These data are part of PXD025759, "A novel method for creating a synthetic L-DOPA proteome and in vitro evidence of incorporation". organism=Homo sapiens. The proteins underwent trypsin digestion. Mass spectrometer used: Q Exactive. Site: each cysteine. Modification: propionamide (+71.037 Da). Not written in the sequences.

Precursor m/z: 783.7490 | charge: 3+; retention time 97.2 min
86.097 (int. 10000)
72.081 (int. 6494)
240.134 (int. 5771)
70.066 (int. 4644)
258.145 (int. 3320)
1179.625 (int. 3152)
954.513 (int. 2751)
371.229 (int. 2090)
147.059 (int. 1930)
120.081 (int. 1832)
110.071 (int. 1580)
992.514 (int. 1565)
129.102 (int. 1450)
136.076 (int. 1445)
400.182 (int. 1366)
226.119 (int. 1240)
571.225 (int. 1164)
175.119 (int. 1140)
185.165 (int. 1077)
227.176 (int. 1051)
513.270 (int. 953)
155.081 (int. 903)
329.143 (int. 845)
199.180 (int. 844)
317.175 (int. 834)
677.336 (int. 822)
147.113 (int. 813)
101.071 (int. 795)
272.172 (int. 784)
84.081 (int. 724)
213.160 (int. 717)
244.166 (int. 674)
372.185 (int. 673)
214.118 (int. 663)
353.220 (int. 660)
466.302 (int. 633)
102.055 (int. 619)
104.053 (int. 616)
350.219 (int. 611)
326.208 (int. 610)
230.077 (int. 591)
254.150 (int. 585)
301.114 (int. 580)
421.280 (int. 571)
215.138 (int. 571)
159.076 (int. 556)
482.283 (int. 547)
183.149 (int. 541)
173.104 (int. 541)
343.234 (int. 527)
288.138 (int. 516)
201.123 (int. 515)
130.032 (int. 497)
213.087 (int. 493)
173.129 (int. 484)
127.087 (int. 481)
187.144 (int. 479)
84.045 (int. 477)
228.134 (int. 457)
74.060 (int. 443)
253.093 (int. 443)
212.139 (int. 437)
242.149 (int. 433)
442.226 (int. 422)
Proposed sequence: GTVLLADNVICPGAPDFLAHVR - 90%
Backbone bonds with an ion: 8 of 21
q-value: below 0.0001
Source protein: Catechol O-methyltransferase (COMT, P21964)
Residues: 213-234
Peak annotations:
86.097 (int. 10000) <imm L/I>
72.081 (int. 6494) <imm V>
240.134 (int. 5771) <b3-H2O+>
70.066 (int. 4644) <imm P>
258.145 (int. 3320) <b3+>
1179.625 (int. 3152) <y11+>
954.513 (int. 2751) <y8+>
371.229 (int. 2090) <b4+>
147.059 (int. 1930) <unassigned>
120.081 (int. 1832) <imm F>
110.071 (int. 1580) <imm H>
992.514 (int. 1565) <unassigned>
129.102 (int. 1450) <unassigned>
136.076 (int. 1445) <unassigned>
400.182 (int. 1366) <internal ADNV>
226.119 (int. 1240) <internal PGA>
571.225 (int. 1164) <unassigned>
175.119 (int. 1140) <y1+>
185.165 (int. 1077) <internal VL-CO>
227.176 (int. 1051) <internal LL>
513.270 (int. 953) <unassigned>
155.081 (int. 903) <internal PG>
329.143 (int. 845) <internal DNV>
199.180 (int. 844) <internal LL-CO>
317.175 (int. 834) <unassigned>
677.336 (int. 822) <y12++>
147.113 (int. 813) <unassigned>
101.071 (int. 795) <unassigned>
272.172 (int. 784) <unassigned>
84.081 (int. 724) <unassigned>
213.160 (int. 717) <internal VL>
244.166 (int. 674) <unassigned>
372.185 (int. 673) <unassigned>
214.118 (int. 663) <internal NV>
353.220 (int. 660) <b4-H2O+>
466.302 (int. 633) <b5-H2O+>
102.055 (int. 619) <unassigned>
104.053 (int. 616) <unassigned>
350.219 (int. 611) <unassigned>
326.208 (int. 610) <unassigned>
230.077 (int. 591) <internal DN>
254.150 (int. 585) <unassigned>
301.114 (int. 580) <internal ADN>
421.280 (int. 571) <unassigned>
215.138 (int. 571) <unassigned>
159.076 (int. 556) <b2+>
482.283 (int. 547) <y4+>
183.149 (int. 541) <unassigned>
173.104 (int. 541) <unassigned>
343.234 (int. 527) <a4+>
288.138 (int. 516) <internal IC>
201.123 (int. 515) <internal TV>
130.032 (int. 497) <unassigned>
213.087 (int. 493) <internal PD>
173.129 (int. 484) <internal TV-CO>
127.087 (int. 481) <internal PG-CO>
187.144 (int. 479) <unassigned>
84.045 (int. 477) <unassigned>
228.134 (int. 457) <unassigned>
74.060 (int. 443) <imm T>
253.093 (int. 443) <unassigned>
212.139 (int. 437) <unassigned>
242.149 (int. 433) <unassigned>
442.226 (int. 422) <internal DNVI>